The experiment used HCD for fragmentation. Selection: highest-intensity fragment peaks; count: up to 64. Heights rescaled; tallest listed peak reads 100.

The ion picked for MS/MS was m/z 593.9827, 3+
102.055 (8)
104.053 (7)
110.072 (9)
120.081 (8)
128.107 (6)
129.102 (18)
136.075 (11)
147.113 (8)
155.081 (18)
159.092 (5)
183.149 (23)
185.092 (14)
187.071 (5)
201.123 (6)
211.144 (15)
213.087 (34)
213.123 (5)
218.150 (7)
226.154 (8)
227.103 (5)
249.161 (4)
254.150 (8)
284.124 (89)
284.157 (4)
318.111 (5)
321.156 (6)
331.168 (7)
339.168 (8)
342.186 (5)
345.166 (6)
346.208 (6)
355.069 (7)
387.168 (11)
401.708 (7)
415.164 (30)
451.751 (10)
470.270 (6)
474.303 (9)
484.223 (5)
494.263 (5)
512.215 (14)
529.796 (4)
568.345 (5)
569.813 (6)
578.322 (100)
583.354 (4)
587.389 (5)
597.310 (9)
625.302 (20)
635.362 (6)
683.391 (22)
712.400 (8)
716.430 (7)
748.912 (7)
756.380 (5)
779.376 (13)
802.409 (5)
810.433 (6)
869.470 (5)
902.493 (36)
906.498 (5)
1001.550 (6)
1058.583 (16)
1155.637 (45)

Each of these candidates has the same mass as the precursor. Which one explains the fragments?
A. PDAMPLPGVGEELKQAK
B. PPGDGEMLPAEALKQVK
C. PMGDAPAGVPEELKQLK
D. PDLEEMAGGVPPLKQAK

Choose A, PDAMPLPGVGEELKQAK. Series b and y, matched ions: 20 for A, 1 for B, 1 for C and 6 for D.

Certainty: high, 99%
Fragment matches: 147.113: y1; 218.150: y2; 346.208: y3; 474.303: y4; 587.389: y5; 716.430: y6; 902.493: y8; 451.751: y8^2; 1058.583: y10; 529.796: y10^2; 1155.637: y11; 578.322: y11^2; 683.391: y13^2; 748.912: y14^2; 213.087: b2; 284.124: b3; 415.164: b4; 512.215: b5; 625.302: b6; 779.376: b8; 129.102: y1-18; 201.123: y2-17; 569.813: y11-17^2; 185.092: a2; 387.168: a4; 484.223: a5; 597.310: a6; 155.081: internal PG; 183.149: internal PL-28; 187.071: internal DA; 211.144: internal PL; 254.150: internal PGV; 318.111: internal DAM; 342.186: internal MPL; 102.055: Imm-E; 104.053: Imm-M